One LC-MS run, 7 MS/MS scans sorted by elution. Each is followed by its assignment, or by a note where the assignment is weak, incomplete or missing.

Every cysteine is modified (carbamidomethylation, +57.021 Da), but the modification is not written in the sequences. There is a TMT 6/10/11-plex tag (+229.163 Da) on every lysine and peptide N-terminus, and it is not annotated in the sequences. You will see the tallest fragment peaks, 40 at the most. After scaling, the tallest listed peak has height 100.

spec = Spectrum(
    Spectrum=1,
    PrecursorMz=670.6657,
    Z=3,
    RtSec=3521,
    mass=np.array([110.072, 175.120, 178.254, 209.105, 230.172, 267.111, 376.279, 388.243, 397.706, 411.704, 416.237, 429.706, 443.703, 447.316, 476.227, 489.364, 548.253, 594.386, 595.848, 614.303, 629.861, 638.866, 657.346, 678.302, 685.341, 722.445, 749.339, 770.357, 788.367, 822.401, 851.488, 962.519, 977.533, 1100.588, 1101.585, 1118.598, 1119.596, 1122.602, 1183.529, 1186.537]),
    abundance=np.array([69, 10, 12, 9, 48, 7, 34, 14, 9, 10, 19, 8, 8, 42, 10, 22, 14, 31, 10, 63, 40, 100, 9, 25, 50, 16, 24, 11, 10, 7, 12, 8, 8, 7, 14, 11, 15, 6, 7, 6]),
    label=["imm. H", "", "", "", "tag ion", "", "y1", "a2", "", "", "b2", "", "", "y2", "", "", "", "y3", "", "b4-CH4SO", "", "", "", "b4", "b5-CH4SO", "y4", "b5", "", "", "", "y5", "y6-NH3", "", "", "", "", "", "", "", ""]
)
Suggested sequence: ADM[Oxidation]DAH[Oxidation]EQEQFAK
Probability: 55%
Competing matches: none of these [45%]

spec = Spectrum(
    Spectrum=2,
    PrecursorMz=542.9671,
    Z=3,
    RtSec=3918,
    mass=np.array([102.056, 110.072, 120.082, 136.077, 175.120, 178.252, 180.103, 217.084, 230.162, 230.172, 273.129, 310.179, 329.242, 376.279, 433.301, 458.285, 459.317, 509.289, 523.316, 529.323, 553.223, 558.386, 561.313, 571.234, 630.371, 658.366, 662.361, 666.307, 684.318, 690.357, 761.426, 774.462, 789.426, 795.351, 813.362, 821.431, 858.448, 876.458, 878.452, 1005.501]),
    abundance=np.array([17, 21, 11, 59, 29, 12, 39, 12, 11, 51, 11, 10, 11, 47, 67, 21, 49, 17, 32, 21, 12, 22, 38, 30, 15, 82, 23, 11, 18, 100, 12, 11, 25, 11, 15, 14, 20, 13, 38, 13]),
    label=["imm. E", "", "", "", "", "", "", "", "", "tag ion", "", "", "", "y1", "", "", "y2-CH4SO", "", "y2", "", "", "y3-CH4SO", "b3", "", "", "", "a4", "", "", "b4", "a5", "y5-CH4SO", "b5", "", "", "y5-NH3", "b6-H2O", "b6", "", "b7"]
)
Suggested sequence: TTEQ[Deamidated]VSEVM[Oxidation]K
Probability: 99%

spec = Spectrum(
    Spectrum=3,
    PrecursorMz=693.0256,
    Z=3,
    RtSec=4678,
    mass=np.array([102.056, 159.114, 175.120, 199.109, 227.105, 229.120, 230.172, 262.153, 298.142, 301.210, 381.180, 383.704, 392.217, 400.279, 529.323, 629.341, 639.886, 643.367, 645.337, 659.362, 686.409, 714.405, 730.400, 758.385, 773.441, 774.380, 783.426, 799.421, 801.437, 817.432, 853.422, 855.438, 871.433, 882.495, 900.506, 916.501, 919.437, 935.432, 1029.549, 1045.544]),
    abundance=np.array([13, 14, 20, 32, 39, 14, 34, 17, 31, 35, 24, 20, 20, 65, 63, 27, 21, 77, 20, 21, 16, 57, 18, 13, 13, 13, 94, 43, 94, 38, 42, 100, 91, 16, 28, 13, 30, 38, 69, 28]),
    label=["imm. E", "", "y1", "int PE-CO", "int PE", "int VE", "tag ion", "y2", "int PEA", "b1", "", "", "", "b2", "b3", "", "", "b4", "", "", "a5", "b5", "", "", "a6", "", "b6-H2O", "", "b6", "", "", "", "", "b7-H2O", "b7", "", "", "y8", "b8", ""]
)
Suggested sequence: AVENASVEIPEAM[Dioxidation]VNSR
Probability: 85%
Competing matches: none of these [15%]

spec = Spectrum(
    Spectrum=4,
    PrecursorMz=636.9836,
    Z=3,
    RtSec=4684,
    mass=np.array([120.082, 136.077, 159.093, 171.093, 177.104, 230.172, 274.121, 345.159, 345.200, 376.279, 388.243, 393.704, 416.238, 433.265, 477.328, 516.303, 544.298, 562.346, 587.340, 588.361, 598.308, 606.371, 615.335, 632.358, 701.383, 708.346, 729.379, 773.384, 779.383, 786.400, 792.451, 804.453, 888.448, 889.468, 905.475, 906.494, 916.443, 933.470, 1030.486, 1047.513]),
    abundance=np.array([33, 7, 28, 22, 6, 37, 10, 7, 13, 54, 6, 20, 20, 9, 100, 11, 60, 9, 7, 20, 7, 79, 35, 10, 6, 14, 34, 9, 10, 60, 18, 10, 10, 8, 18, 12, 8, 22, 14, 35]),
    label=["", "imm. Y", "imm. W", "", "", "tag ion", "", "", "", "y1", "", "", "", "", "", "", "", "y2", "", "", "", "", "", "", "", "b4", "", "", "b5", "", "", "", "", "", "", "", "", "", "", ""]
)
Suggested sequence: YAEDAM[Oxidation]YGSGGWK
Probability: 50%
Competing matches: none of these [50%]

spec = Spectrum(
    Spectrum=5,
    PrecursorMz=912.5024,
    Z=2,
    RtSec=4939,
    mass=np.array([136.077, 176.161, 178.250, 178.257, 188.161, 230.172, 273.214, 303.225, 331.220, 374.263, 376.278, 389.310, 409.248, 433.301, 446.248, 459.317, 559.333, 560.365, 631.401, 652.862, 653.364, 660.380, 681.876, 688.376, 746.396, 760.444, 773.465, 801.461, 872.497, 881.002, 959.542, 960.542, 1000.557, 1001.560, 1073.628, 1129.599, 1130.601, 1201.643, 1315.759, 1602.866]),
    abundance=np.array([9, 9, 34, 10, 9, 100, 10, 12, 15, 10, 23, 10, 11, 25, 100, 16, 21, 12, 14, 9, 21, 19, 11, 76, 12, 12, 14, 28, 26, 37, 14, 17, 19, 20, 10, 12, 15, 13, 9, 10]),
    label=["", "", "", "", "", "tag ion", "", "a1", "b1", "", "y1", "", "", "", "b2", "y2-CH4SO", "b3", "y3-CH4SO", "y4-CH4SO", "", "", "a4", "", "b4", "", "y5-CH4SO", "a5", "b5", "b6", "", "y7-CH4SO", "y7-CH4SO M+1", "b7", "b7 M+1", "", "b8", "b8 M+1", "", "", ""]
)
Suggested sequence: TDIEIAQEATM[Oxidation]K
Probability: 99%

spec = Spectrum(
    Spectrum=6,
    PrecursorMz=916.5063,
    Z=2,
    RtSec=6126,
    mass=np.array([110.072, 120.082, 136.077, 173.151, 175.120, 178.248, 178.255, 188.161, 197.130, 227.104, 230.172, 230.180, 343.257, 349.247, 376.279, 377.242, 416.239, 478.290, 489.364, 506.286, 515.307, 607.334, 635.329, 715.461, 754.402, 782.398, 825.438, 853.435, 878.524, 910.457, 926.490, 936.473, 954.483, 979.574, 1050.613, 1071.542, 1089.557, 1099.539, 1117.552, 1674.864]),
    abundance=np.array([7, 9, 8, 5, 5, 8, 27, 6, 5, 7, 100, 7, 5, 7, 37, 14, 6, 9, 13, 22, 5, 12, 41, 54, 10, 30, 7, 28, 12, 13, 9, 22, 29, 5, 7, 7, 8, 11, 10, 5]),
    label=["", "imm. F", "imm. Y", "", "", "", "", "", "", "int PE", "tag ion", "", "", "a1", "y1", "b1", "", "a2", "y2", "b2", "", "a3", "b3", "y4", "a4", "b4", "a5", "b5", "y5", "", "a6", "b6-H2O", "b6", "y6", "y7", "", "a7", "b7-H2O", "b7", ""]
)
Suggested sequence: FQ[Deamidated]EFATYPEIK
Probability: 99%

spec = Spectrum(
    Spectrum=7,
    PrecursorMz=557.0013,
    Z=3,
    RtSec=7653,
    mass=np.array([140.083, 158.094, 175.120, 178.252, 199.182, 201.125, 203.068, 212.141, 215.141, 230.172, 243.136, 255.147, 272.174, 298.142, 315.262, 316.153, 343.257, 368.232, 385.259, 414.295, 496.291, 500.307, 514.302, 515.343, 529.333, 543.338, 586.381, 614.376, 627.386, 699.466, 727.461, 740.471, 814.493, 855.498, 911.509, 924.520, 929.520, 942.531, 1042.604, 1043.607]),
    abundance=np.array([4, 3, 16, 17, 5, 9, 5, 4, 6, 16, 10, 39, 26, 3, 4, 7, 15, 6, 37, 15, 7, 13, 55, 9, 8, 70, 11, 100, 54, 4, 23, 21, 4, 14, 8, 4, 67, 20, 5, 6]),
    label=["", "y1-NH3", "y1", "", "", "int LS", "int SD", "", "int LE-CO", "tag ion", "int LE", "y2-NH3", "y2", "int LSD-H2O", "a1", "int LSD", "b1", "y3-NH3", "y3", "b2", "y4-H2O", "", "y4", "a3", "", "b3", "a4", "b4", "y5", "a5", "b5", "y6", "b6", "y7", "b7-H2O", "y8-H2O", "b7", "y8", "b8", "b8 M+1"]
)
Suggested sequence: LAEALSDLLELPR
Probability: 99%

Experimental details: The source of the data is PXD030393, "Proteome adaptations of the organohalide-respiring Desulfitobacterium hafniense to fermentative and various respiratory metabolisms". organism=Desulfitobacterium hafniense DCB-2. Conditions of this sample: strain: DCB-2; material: cells; extract: OFF-Gel peptide fraction; fraction: 01. Cleaved with trypsin. Spectra were acquired by HCD fragmentation; the instrument was Orbitrap Fusion Lumos.